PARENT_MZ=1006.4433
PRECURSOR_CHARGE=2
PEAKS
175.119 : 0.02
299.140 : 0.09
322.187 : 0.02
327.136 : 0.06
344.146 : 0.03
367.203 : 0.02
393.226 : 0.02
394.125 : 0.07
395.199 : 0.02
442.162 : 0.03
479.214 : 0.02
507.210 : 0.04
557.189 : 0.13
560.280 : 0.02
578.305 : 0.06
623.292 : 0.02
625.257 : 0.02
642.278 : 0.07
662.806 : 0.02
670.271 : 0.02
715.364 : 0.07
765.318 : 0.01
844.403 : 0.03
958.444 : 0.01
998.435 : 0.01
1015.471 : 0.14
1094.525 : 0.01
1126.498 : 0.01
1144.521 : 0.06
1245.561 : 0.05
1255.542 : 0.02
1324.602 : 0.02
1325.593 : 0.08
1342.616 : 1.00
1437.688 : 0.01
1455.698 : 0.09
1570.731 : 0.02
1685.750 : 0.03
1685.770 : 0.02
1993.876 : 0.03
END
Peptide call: YYDDLPTEGNEHGQAFR (99%)
Molecular formula: C88H122N24O31; Calculated mass: 2010.8708 Da; Precursor mass error: +0.6 ppm; Cleavages seen: 14 of 16; Measured neutral mass: 2010.872 Da
Explained peaks: y1 = 175.119; y2 = 322.187; y3 = 393.226; y5 = 578.305; y6 = 715.364; y7 = 844.403; y8 = 958.444; y9 = 1015.471; y10 = 1144.521; y11 = 1245.561; y11 2+ = 623.292; y12 = 1342.616; y13 = 1455.698; y14 = 1570.731; y15 = 1685.750; b2 = 327.136; b3 = 442.162; b4 = 557.189; b5 = 670.271; y9-NH3 = 998.435; y10-H2O = 1126.498; y12-H2O = 1324.602; y12-NH3 = 1325.593; y12-H2O 2+ = 662.806; y13-H2O = 1437.688; a2 = 299.140; a5 = 642.278; internal-DDL = 344.146; internal-YDD = 394.125; internal-YDDL = 507.210

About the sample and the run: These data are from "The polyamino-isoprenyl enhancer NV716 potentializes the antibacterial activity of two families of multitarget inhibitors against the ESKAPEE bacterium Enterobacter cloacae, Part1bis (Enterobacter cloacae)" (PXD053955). The biological material was derived from Enterobacter cloacae. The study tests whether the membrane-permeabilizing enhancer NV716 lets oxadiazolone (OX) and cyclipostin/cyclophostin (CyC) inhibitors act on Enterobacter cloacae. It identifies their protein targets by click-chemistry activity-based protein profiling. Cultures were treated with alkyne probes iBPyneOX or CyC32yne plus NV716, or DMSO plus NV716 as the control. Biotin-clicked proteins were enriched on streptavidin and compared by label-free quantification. The sample: strain: ATCC 23355; material: cell lysate; extract: streptavidin enrichment of click-labelled proteins. Enzyme used for proteolysis: trypsin. Instrument: Q Exactive Plus. Processing: isotope clusters collapsed and converted to charge 1; other peaks left as measured.